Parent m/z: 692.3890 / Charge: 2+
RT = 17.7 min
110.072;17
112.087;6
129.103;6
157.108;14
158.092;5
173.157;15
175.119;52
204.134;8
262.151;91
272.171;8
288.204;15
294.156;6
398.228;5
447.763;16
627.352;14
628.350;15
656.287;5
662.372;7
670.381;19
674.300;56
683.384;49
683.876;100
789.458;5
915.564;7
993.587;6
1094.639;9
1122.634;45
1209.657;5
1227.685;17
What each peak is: y1 +R 175.119, y2 +S 262.151, y7 789.458, y11 1227.685, b7++ 398.228, b8++ +V 447.763, b9 +V 993.587, b10 +E 1122.634, b11 +S 1209.657, y1-H2O 157.108, y1-NH3 158.092, y6-H2O 670.381, a10 1094.639, precursor-H2O++ 683.384, precursor-NH3++ 683.876, imm H 110.072, imm R-NH3 112.087
Best match: RTSHITVVVESR
Chance of being right: 99%
PTMs: none | Elemental formula: C58H102N20O19 | Theoretical neutral mass: 1382.7630 Da | Backbone bonds with an ion: 7 of 11 | Observed mass: 1382.763 Da | Order not fixed by the main ion series: T2-I5, T6-V7

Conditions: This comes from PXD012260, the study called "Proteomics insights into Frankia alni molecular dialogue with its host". Sample origin: Frankia alni ACN14a. The sample: strain: ACN14a. Protease: trypsin. MS used: Q Exactive.